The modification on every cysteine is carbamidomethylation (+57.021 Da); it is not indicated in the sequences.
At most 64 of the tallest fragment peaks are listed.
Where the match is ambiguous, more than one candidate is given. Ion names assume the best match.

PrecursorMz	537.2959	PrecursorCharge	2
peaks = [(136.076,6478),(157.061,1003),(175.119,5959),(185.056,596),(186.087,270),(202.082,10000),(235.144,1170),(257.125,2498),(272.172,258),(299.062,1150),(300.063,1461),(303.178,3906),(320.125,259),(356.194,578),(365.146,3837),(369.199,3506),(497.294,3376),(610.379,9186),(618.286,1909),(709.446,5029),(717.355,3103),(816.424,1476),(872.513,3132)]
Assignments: 175.119 = y1, 369.199 = y3, 497.294 = y4, 610.379 = y5, 709.446 = y6, 872.513 = y7, 202.082 = b2, 365.146 = b3, 185.056 = b2-NH3, 136.076 = Y immonium
Proposed sequence: SNYVLKGHR
Confidence: 0.99
Alternatives: n/a
Modifications: none
Formula: C47H76N16O13
Calculated monoisotopic mass: 1072.5778 Da
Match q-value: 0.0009
Protein: Peptidoglycan recognition protein 1 (PGLYRP1, O75594)
Protein's organism: Homo sapiens
Precursor neutral mass: 1072.577 Da

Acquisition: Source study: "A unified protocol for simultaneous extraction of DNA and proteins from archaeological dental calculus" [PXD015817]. Organism(s): Homo sapiens. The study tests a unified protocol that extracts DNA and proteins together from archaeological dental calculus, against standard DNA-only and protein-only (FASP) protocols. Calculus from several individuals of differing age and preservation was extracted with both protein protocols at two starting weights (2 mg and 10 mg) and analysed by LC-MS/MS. Sample conditions: material: archaeological dental calculus. Proteins were proteolysed with trypsin. Source instrument: Q Exactive.